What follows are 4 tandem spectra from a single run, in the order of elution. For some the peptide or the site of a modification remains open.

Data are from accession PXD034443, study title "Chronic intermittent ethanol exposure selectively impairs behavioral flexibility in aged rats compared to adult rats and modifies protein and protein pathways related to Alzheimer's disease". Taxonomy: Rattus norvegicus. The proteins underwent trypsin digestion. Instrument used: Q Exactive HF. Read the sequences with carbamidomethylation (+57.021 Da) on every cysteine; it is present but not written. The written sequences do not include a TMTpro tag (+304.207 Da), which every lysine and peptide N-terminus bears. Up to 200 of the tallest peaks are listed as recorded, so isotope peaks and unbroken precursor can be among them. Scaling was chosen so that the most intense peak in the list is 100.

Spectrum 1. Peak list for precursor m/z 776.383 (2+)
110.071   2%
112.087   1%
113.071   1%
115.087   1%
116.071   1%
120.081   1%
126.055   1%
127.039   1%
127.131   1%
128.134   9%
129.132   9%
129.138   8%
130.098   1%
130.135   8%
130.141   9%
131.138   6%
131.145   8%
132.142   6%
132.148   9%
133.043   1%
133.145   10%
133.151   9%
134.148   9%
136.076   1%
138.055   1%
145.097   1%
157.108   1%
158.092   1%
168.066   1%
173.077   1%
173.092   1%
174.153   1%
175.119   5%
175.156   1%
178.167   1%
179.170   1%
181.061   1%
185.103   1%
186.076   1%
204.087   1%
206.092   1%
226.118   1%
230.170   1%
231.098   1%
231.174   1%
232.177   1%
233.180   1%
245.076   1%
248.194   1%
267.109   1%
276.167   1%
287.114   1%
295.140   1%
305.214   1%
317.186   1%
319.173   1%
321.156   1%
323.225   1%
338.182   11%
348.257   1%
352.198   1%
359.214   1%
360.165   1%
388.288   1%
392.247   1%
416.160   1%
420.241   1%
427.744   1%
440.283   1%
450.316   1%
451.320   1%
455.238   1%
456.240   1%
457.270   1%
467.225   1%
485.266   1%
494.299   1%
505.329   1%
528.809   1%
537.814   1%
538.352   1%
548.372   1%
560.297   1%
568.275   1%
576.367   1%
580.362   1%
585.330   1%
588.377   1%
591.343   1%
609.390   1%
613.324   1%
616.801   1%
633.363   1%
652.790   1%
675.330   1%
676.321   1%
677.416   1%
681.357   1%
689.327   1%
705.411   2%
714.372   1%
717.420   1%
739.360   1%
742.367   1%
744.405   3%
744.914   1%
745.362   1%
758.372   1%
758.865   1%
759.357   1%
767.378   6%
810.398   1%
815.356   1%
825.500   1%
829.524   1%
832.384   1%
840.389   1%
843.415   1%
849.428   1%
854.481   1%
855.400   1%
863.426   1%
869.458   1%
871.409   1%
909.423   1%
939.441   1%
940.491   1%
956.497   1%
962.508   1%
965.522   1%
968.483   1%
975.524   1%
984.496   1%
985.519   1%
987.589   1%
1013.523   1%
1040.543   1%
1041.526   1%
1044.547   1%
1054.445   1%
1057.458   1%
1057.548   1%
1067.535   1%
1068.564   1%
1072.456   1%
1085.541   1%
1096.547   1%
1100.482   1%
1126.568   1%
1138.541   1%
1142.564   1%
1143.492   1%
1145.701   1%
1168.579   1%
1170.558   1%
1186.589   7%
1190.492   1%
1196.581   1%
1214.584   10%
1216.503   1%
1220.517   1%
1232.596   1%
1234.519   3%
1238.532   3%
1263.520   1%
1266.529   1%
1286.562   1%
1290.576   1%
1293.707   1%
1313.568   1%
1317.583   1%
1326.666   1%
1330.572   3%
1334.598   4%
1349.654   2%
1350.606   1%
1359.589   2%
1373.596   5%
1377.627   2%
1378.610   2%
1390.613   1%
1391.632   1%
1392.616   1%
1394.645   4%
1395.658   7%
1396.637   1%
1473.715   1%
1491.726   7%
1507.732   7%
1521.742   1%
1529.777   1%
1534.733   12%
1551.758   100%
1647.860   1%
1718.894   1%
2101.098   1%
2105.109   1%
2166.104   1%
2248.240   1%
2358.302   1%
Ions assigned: y1 (175.119), y2 (338.182), y3 (467.225), y4 (568.275), y5 (681.357), y6 (810.398), b1 (392.247), b3 (591.343), b4 (742.367), b5 (871.409), b6 (984.496), b7 (1085.541), b8 (1214.584), y1-H2O (157.108), y1-NH3 (158.092), y2-NH3 (321.156), y8-NH3 (1072.456), y9-NH3 (1143.492), b7-H2O (1067.535), b8-H2O (1196.581), a4 (714.372), a5 (843.415), a6 (956.497), a7 (1057.548), a8 (1186.589), precursor-H2O²⁺ (767.378), precursor (1551.758), imm R-NH3 (112.087), imm Y (136.076), whole tag (305.214), reporter (127.131), reporter (128.134), reporter (129.132), reporter (129.138), reporter (130.135), reporter (130.141), reporter (131.138), reporter (131.145), reporter (132.142), reporter (132.148), reporter (133.145), reporter (133.151), reporter (134.148)
Suggested sequence: SAQEEITEYR with a sodium ion in place of a proton (+21.982 Da) (unlocalised)
P(correct): 0.40
Alternatives: anything else [0.60]

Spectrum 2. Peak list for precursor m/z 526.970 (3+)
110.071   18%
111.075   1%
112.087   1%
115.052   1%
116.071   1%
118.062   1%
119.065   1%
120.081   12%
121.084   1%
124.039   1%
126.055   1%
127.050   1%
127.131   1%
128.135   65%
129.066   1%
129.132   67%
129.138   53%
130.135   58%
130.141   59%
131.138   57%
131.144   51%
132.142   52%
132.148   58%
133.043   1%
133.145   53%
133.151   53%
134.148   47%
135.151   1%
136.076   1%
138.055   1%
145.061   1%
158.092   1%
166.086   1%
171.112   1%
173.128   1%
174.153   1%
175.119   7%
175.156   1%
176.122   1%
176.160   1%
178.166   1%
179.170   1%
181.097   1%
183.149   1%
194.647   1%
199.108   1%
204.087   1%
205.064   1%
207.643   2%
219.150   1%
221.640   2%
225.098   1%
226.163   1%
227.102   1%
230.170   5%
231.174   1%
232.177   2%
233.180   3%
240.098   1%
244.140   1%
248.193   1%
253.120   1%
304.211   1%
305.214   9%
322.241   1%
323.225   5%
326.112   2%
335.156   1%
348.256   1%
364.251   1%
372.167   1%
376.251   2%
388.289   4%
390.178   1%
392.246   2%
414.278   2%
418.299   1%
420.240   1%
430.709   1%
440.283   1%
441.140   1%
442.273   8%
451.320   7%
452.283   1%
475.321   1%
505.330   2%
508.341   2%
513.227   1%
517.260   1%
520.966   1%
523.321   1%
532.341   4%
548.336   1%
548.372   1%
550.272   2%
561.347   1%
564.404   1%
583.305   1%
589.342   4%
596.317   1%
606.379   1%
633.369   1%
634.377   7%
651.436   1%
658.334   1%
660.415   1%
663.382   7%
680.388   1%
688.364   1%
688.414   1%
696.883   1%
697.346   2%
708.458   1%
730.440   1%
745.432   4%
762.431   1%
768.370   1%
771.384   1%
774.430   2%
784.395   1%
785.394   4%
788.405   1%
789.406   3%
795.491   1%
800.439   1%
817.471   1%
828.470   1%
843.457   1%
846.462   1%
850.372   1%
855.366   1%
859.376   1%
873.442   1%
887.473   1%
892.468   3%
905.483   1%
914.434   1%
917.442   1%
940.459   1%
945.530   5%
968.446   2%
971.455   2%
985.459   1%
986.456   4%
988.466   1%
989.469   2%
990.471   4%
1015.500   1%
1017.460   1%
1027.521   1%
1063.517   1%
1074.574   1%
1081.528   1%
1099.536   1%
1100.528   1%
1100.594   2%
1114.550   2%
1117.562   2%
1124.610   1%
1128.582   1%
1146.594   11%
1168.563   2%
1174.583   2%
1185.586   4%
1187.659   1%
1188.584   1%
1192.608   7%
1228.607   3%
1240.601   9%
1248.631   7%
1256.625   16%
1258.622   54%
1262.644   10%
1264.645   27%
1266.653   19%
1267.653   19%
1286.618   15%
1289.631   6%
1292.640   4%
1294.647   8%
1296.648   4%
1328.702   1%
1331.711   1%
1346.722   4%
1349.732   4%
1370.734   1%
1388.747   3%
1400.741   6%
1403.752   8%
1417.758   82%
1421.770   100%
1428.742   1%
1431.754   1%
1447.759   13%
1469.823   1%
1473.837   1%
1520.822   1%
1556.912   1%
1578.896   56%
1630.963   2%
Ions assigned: -
Suggested sequence: unknown

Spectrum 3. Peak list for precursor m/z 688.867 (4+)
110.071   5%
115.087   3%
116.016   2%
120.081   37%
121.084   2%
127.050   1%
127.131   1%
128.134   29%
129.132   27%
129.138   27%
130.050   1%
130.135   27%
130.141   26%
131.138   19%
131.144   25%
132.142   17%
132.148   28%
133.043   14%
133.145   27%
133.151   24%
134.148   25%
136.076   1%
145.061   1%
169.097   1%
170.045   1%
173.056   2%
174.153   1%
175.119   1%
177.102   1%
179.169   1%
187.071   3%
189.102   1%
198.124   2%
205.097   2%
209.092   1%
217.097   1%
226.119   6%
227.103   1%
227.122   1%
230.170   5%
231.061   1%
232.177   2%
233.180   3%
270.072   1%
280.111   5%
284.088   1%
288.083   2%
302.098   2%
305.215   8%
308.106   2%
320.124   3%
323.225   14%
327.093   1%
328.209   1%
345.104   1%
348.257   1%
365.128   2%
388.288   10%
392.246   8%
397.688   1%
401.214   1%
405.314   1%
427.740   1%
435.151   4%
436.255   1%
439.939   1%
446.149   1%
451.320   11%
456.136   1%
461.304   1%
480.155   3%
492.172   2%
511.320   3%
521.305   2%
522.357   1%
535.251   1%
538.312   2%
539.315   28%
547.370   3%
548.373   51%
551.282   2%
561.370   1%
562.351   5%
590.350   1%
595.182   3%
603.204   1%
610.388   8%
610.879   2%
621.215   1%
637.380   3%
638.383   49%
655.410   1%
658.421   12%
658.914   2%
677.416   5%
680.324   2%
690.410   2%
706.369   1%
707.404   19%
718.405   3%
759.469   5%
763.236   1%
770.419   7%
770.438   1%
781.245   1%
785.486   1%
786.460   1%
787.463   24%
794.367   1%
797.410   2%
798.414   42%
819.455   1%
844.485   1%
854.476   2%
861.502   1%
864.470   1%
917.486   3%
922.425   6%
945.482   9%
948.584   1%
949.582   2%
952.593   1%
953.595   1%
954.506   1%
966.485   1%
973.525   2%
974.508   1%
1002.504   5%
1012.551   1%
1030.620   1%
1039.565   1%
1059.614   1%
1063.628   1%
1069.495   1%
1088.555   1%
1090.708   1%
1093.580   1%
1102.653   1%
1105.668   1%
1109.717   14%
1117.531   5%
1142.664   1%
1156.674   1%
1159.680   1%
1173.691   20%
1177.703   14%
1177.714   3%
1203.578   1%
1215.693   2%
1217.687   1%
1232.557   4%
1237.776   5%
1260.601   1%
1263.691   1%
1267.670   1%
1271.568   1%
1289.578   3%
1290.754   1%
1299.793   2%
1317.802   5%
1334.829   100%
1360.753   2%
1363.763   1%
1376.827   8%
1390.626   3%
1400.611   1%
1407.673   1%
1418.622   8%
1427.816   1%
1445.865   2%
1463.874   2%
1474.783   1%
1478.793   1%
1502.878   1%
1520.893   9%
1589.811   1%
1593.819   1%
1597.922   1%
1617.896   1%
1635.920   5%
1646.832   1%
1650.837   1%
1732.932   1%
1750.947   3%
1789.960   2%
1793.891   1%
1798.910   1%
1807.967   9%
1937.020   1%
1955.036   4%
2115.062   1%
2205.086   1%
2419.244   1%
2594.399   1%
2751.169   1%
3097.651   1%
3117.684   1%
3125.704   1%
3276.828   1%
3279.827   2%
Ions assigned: y1 (451.320), y2 (548.373), y3 (677.416), y4 (1109.717), y5 (1237.776), y6 (1334.829), y7 (1463.874), y8 (1520.893), y9 (1635.920), y10 (1750.947), y11 (1807.967), y12 (1955.036), y13 (2115.062), b1 (392.246), b2 (539.315), b3 (638.383), b4 (798.414), b5 (945.482), b6 (1002.504), b7 (1117.531), b8 (1232.557), b9 (1289.578), b10 (1418.622), b14 (2205.086), y5-NH3²⁺ (610.879), y6-NH3 (1317.802), y6-H2O²⁺ (658.914), y7-H2O (1445.865), y8-H2O (1502.878), y9-H2O (1617.896), y10-H2O (1732.932), y11-H2O (1789.960), y12-H2O (1937.020), b2-H2O (521.305), b9-H2O (1271.568), b10-H2O (1400.611), a2 (511.320), a3 (610.388), a4 (770.419), a5 (917.486), a6 (974.508), a10 (1390.626), int. GD-CO (145.061), int. GD (173.056), int. FG-CO (177.102), int. GE (187.071), int. PQ-CO (198.124), int. FG (205.097), int. EP-H2O (209.092), int. PQ (226.119), int. EP (227.103), int. DD (231.061), int. CF-CO (280.111), int. DGE-H2O (284.088), int. GDD (288.083), int. DGE (302.098), int. CF (308.106), int. FGD (320.124), int. GDDG (345.104), int. CFG (365.128), int. FGDD (435.151), int. CFGD (480.155), int. QK (561.370), int. KE (562.351), int. PQK (658.421), int. QKE (690.410), int. EPQK (787.463), imm F (120.081), imm C(cam) (133.043), whole tag (305.215), reporter (127.131), reporter (128.134), reporter (129.132), reporter (129.138), reporter (130.135), reporter (130.141), reporter (131.138), reporter (131.144), reporter (132.142), reporter (132.148), reporter (133.145), reporter (133.151), reporter (134.148), imm F isotope (121.084), int. PQ isotope (227.122)
Suggested sequence: SFVCFGDDGEPQKEPK
P(correct): 0.99
Elemental formula: C104[13C]21H193N23[15N]6O37S; Intensity explained: 79%; Bonds covered: 15 of 15

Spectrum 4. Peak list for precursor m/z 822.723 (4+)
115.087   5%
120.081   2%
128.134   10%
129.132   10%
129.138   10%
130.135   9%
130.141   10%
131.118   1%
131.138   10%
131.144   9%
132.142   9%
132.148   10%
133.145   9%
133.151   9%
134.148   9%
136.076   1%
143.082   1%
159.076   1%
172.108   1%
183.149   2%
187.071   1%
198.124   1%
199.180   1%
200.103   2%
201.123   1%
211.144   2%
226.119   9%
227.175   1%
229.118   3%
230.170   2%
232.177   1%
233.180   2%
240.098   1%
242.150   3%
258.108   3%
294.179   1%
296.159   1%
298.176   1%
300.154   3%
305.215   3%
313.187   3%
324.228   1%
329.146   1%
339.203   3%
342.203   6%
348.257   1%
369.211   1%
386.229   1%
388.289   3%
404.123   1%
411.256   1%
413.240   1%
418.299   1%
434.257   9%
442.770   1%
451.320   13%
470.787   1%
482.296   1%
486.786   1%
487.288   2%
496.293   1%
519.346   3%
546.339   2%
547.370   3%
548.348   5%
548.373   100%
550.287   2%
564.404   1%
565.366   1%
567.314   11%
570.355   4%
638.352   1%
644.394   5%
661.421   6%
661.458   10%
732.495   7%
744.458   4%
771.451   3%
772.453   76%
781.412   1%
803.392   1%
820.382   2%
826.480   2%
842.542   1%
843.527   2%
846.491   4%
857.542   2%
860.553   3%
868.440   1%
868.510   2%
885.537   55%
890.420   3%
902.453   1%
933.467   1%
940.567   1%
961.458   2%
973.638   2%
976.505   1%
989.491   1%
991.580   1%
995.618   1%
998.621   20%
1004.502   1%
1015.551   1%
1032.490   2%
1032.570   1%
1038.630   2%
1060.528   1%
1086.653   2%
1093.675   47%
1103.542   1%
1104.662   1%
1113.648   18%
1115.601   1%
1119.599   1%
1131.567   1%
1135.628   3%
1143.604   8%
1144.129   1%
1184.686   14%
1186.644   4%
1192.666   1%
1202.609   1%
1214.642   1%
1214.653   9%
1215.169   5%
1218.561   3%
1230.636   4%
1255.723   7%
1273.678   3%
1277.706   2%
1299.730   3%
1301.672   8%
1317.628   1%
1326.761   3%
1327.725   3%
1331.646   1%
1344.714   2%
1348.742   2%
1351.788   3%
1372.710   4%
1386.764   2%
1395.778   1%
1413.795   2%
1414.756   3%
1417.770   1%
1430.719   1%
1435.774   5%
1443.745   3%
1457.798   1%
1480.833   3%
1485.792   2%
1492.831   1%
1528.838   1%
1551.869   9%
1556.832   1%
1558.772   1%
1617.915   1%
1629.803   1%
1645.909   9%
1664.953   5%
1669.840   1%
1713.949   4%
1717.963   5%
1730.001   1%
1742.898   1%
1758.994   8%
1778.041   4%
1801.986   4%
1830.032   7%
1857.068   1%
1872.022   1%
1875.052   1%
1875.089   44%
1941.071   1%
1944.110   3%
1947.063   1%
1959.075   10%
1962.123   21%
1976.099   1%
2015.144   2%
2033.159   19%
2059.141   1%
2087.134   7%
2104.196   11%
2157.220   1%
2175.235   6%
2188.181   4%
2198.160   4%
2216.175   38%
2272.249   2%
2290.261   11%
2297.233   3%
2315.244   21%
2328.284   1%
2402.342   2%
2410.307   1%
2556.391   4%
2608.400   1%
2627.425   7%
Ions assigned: y1 (451.320), y2 (548.373), y3 (661.458), y4 (732.495), y5 (860.553), y6 (973.638), y10 (1480.833), y11 (1551.869), y12 (1664.953), y13 (1778.041), y14 (1875.089), y15 (1962.123), y16 (2033.159), y17 (2104.196), y18 (2175.235), y19 (2290.261), b1 (434.257), b3 (644.394), b4 (772.453), b5 (885.537), b6 (998.621), b7 (1113.648), b8 (1184.686), b9 (1255.723), b10 (1326.761), b11 (1413.795), b16 (1959.075), b17 (2087.134), b18 (2216.175), b19 (2315.244), b21 (2556.391), b22 (2627.425), y5-NH3 (843.527), y14-H2O (1857.068), y15-H2O (1944.110), y16-H2O (2015.144), y18-H2O (2157.220), y19-H2O (2272.249), b5-NH3 (868.510), b11-H2O (1395.778), b12-H2O (1492.831), b16-H2O (1941.071), b18-H2O (2198.160), b19-H2O (2297.233), b20-H2O (2410.307), a2 (519.346), a4 (744.458), a5 (857.542), a17 (2059.141), a18 (2188.181), int. AA-CO (115.087), int. AA (143.082), int. AS (159.076), int. QA-CO (172.108), int. IP-CO (183.149), int. DA (187.071), int. PQ-CO (198.124), int. LL-CO (199.180), int. QA (200.103), int. LD-CO (201.123), int. IP (211.144), int. PQ (226.119), int. LL (227.175), int. LD (229.118), int. QE-H2O (240.098), int. QL (242.150), int. QE (258.108), int. SPL (298.176), int. LDA (300.154), int. LQA (313.187), int. PLI (324.228), int. DAAA (329.146), int. IPQ (339.203), int. LLD (342.203), int. ASPL (369.211), int. LLDA (413.240), int. PQLLD (567.314), int. PQLLDA (638.352), whole tag (305.215), reporter (128.134), reporter (129.132), reporter (129.138), reporter (130.135), reporter (130.141), reporter (131.138), reporter (131.144), reporter (132.142), reporter (132.148), reporter (133.145), reporter (133.151), reporter (134.148)
Suggested sequence: EIPQLLDAAASPLIAEQEVLQALPK, carrying a sodium ion in place of a proton (+21.982 Da) at an undetermined site
P(correct): 0.90